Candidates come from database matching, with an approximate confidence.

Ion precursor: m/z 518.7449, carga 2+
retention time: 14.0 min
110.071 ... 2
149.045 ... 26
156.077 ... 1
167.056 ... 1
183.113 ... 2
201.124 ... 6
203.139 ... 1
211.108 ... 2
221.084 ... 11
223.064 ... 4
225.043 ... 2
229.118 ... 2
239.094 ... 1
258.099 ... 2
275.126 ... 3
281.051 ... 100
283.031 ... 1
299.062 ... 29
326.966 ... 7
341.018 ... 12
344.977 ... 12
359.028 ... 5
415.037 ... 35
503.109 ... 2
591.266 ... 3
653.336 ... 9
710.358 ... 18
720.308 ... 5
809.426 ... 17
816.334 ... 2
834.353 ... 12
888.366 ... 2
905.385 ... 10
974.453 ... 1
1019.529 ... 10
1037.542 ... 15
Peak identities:
- imm. H, 110.071
- y2, 203.139
- b2, 275.126
- b5, 591.266
- b6, 720.308
- b7-H2O, 816.334
- b7, 834.353
- b8-NH3, 888.366
- b8, 905.385
Best match: HHSTQENAI [probable]
Mods: none
Calculated mass: 1035.4734 Da
Error: +1.8 ppm
Explained intensity: 11%
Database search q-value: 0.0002
Protein match: Secreted frizzled-related protein 4 (SFRP4, Q6FHJ7)
Residues: 47-55
Measured neutral mass: 1035.475 Da
Order not fixed by the main ion series: S3-Q5

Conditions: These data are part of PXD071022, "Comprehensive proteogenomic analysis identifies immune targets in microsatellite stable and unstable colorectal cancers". The sample was sourced from Homo sapiens. Sample conditions: material: primary tumor tissue (colon); clinical group: colorectal adenocarcinoma; extract: HLA class I peptides (W6/32 immunoprecipitation). Data were acquired on peptides that had not been treated with a protease. Tandem mass spectra were obtained on Orbitrap Ascend.